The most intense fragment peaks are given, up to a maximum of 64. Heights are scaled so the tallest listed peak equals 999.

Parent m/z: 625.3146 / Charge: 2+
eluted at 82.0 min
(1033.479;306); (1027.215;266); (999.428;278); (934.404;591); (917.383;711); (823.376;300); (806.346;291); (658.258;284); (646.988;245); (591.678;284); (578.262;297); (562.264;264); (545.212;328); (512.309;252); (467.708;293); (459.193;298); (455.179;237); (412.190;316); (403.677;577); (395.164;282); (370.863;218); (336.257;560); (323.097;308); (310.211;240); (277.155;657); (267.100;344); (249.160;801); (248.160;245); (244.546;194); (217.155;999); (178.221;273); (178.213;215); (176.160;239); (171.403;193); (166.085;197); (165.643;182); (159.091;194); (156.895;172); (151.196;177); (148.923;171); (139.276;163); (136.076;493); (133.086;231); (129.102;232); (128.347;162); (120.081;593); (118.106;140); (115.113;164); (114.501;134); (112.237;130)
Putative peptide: YLWDNNQVVV (99%)
PTMs: none
Chemical formula: C58H84N14O17
Calculated monoisotopic mass: 1248.6139 Da
Precursor error: +0.6 ppm
Residues the ladder does not order: Y1-L2, W3-D4
Annotation: y2 (217.155) | a2 (249.160) | b7-NH3 (917.383) | b2 (277.155) | b7 (934.404) | imm. Y (136.076) | b8 (1033.479) | b4 (578.262) | b6 (806.346) | imm. W (159.091)

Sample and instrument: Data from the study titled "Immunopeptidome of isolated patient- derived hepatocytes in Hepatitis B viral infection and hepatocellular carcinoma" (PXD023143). The biological material was derived from Homo sapiens. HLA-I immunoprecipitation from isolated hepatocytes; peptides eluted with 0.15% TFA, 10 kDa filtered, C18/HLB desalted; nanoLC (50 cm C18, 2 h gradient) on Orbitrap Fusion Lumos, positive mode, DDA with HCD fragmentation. Recorded for this sample: extract: HLA-I bound peptides (immunoprecipitation). No protease was added before measurement. Fragmentation: HCD; instrument: Orbitrap Fusion Lumos.